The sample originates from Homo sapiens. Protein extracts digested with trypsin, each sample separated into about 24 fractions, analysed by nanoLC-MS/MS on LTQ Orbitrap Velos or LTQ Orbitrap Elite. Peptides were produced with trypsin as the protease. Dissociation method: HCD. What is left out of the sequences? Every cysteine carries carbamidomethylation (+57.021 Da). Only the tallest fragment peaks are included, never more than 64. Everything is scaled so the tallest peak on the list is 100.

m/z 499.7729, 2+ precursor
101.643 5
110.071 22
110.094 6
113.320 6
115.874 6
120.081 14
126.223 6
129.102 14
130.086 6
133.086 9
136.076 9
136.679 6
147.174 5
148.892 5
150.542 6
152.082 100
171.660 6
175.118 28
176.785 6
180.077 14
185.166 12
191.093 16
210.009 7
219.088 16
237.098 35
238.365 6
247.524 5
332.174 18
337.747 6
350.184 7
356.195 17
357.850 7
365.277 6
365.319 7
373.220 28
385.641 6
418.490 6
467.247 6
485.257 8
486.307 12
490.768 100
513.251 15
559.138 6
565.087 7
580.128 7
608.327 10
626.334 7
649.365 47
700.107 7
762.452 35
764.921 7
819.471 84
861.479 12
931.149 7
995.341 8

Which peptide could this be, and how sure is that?
(ac)-HGLYLPTR
Confidence in the match: confident, 99%

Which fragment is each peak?
110.071  Imm-H
136.076  Imm-Y
152.082  a1
175.118  y1
180.077  b1
219.088  b2-H2O
237.098  b2
332.174  b3-H2O
350.184  b3
356.195  y3-NH3
373.220  y3
486.307  y4
490.768  prec-H2O^2
513.251  b4
608.327  b5-H2O
626.334  b5
649.365  y5
762.452  y6
819.471  y7